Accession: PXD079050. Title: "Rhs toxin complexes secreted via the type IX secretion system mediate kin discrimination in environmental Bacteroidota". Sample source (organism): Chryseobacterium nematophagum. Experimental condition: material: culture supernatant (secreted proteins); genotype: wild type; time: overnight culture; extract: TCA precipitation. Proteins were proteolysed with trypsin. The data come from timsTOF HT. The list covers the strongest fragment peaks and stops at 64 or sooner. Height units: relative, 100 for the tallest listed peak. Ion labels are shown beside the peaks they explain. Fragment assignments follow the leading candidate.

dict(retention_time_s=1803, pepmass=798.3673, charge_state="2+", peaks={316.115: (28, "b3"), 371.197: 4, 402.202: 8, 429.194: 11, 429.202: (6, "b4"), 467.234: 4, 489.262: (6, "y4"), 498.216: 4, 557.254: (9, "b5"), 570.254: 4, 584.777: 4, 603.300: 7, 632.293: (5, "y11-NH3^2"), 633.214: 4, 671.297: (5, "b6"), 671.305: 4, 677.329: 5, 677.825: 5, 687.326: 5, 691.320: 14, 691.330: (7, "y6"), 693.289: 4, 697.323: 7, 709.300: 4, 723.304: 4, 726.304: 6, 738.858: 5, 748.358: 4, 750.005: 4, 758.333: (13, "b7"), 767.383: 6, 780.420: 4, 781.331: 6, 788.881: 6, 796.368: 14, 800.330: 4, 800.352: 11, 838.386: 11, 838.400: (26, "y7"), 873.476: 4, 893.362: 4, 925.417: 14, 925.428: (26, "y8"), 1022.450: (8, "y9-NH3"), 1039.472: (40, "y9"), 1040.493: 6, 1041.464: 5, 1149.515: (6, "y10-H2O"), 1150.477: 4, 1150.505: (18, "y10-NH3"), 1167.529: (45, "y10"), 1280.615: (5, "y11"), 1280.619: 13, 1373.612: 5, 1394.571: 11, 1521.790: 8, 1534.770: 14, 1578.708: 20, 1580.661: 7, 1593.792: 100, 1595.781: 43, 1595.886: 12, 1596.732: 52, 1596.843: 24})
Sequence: ADEIQNSFSDENVK (confidence 99%)
Chemical formula: C66H102N18O28; Explained intensity: 33%; Cleavages seen: 7 of 13; Protein: Alpha-2-macroglobulin domain-containing protein (D1632_08670, A0A3M7LAV8); Protein's organism: Chryseobacterium nematophagum